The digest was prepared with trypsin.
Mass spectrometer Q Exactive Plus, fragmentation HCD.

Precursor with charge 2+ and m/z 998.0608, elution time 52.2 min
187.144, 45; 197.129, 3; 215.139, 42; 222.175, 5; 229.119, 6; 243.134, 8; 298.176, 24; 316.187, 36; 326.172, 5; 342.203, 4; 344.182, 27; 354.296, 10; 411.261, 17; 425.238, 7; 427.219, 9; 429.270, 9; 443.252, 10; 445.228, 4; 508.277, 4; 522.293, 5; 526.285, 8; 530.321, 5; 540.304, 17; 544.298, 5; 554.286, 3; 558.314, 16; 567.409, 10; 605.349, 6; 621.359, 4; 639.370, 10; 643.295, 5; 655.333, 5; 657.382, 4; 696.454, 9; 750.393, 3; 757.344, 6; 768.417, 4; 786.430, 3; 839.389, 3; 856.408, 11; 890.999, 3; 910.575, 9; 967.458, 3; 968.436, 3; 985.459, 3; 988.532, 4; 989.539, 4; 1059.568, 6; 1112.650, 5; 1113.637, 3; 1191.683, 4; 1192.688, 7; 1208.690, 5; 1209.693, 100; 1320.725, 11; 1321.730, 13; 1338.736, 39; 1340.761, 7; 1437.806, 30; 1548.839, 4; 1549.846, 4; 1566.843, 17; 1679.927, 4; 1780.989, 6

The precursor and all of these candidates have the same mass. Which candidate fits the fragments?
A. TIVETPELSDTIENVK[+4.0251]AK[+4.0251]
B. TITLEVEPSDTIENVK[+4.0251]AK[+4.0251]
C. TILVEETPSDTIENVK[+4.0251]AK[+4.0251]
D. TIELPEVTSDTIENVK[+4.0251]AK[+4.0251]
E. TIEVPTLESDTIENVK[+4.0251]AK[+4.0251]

Answer: B

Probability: 99%
Assigned peaks:
- 222.175: y2 +AK[+4.0251]
- 354.296: y3 +K[+4.0251]
- 567.409: y5 +NV
- 696.454: y6 +E
- 910.575: y8 +TI
- 1112.650: y10 +SD
- 1209.693: y11 +P
- 605.349: y11^2+
- 1338.736: y12 +E
- 1437.806: y13 +V
- 1566.843: y14 +E
- 1679.927: y15 +L
- 1780.989: y16 +T
- 890.999: y16^2+
- 215.139: b2 +TI
- 316.187: b3 +T
- 429.270: b4 +L
- 558.314: b5 +E
- 657.382: b6 +V
- 786.430: b7 +E
- 1191.683: y11-H2O
- 1320.725: y12-H2O
- 1321.730: y12-NH3
- 1548.839: y14-H2O
- 1549.846: y14-NH3
- 197.129: b2-H2O
- 298.176: b3-H2O
- 411.261: b4-H2O
- 540.304: b5-H2O
- 639.370: b6-H2O
- 768.417: b7-H2O
- 187.144: a2
- 530.321: a5
- 989.539: p-NH3^2+
- 229.119: internal-EV
- 243.134: internal-LE
- 326.172: internal-VEP
- 342.203: internal-LEV
- 344.182: internal-TLE
- 443.252: internal-TLEV
- 643.295: internal-PSDTIE